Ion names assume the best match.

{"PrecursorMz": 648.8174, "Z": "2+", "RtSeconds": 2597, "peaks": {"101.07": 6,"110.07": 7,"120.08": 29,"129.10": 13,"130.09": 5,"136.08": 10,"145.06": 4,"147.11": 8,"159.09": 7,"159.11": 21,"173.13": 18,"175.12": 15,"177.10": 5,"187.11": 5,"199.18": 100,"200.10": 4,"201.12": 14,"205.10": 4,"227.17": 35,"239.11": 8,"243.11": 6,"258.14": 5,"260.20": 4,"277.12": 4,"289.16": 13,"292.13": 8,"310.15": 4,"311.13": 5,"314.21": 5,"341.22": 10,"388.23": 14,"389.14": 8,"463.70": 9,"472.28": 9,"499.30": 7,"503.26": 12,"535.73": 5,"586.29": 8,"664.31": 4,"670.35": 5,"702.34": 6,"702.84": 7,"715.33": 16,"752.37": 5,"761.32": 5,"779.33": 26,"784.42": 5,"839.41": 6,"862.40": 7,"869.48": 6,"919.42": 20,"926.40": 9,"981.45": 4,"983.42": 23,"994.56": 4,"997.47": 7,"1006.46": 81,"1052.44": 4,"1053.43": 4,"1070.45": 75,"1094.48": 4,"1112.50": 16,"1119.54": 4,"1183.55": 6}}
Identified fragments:
- 175.12: y1
- 289.16: y2
- 388.23: y3
- 503.26: y4
- 779.33: y6
- 926.40: y7
- 463.70: y7++
- 983.42: y8
- 1070.45: y9
- 535.73: y9++
- 1183.55: y10
- 227.17: b2
- 314.21: b3
- 586.29: y5-CH4SO
- 715.33: y6-CH4SO
- 761.32: y6-H2O
- 862.40: y7-CH4SO
- 919.42: y8-CH4SO
- 1006.46: y9-CH4SO
- 1052.44: y9-H2O
- 1053.43: y9-NH3
- 1119.54: y10-CH4SO
- 199.18: a2
- 145.06: internal-SG
- 173.13: internal-LS-CO
- 177.10: internal-GF-CO
- 201.12: internal-LS
- 205.10: internal-GF
- 258.14: internal-LSG
- 277.12: internal-FE
- 292.13: internal-SGF
- 120.08: F immonium
Proposed peptides:
* LLSGFEM(+15.99)DVNR - almost certain
Calculated monoisotopic mass: 1295.6180 Da; Precursor mass error: +1.7 ppm; Intensity explained: 72%; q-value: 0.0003; From protein: Vitellogenin-1-like isoform X1 (LOC116292966, A0A6P8HU09); Observed mass: 1295.620 Da; Residues the ladder does not order: E6-M7

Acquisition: organism=Actinia fragacea. Experimental condition: material: nematocysts; extract: SDT buffer protein extract, trypsin digest. The proteins underwent trypsin digestion. Which instrument? Q Exactive HF.